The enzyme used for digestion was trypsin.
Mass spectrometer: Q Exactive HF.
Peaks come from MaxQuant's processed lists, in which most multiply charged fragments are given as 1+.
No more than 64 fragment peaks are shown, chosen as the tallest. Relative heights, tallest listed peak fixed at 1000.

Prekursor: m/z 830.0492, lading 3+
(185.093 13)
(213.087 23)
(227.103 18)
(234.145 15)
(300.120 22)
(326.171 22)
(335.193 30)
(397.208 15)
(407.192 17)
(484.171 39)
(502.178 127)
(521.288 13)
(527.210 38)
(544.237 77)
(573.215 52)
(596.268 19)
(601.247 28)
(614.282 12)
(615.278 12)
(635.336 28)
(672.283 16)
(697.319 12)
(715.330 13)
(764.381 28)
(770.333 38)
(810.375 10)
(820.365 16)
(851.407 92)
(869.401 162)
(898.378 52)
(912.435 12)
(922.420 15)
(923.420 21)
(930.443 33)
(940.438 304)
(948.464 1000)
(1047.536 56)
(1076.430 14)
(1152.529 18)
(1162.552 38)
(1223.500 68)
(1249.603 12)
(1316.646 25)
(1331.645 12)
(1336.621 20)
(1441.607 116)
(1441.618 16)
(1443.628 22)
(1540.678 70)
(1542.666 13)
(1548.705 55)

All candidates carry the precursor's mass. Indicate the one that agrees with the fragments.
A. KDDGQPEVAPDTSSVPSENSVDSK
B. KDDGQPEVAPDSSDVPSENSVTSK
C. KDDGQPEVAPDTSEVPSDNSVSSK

B fits best. Number of matched b and y ions: 9 for A, 19 for B and 9 for C.

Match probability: 99%
Interpreted peaks: 185.093 -> internal PS; 213.087 -> internal PD; 227.103 -> b2-NH3; 234.145 -> y2; 300.120 -> internal PDS; 326.171 -> internal PEV; 335.193 -> y3; 397.208 -> internal PEVA; 502.178 -> internal PDSSD; 521.288 -> y5; 527.210 -> b5-NH3; 544.237 -> b5; 601.247 -> internal PDSSDV; 614.282 -> internal PSENSV; 635.336 -> y6; 764.381 -> y7; 770.333 -> b7; 810.375 -> y16 2+; 851.407 -> y8; 869.401 -> b8; 922.420 -> b9-H2O; 923.420 -> b9-NH3; 940.438 -> b9; 948.464 -> y9; 1047.536 -> y10; 1162.552 -> y11; 1249.603 -> y12; 1336.621 -> y13; 1441.607 -> b14; 1540.678 -> b15; 1548.705 -> y15